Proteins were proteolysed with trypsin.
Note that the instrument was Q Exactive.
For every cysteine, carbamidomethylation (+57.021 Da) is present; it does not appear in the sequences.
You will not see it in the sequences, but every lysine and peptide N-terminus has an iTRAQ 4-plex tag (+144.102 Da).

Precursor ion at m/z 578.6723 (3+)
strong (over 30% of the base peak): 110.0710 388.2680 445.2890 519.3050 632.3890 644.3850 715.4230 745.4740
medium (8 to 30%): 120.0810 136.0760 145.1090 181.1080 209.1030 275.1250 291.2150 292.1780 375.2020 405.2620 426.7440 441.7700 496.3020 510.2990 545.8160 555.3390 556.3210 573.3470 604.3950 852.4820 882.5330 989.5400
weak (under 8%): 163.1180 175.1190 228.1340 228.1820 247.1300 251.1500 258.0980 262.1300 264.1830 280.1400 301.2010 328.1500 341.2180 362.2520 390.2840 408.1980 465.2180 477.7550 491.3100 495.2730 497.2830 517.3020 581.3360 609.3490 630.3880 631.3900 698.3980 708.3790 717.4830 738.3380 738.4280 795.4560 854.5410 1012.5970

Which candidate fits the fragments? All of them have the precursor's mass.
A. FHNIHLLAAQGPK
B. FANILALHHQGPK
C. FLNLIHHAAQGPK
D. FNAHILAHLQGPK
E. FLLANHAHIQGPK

FLNLIHHAAQGPK, choice C. Matched b and y ions by option: 10 for A, 6 for B, 20 for C, 6 for D and 7 for E.

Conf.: 0.99
Assignments:
- imm H, 110.0710
- imm F, 120.0810
- whole tag, 145.1090
- int. HA-CO, 181.1080
- int. HA, 209.1030
- int. LN, 228.1340
- int. HH-CO, 247.1300
- int. IH, 251.1500
- a1+, 264.1830
- int. HH, 275.1250
- int. HAA, 280.1400
- y1+, 291.2150
- b1+, 292.1780
- int. LNL, 341.2180
- y2+, 388.2680
- b2+, 405.2620
- int. HAAQ, 408.1980
- y7++, 426.7440
- b6++, 441.7700
- y3+, 445.2890
- a3+, 491.3100
- y8++, 495.2730
- b7++, 510.2990
- b3+, 519.3050
- b8++, 545.8160
- y4-H2O+, 555.3390
- y4-NH3+, 556.3210
- y4+, 573.3470
- b9++, 581.3360
- a4+, 604.3950
- b4+, 632.3890
- y5+, 644.3850
- y6-NH3+, 698.3980
- y6+, 715.4230
- a5+, 717.4830
- b5+, 745.4740
- y7+, 852.4820
- a6+, 854.5410
- b6+, 882.5330
- y8+, 989.5400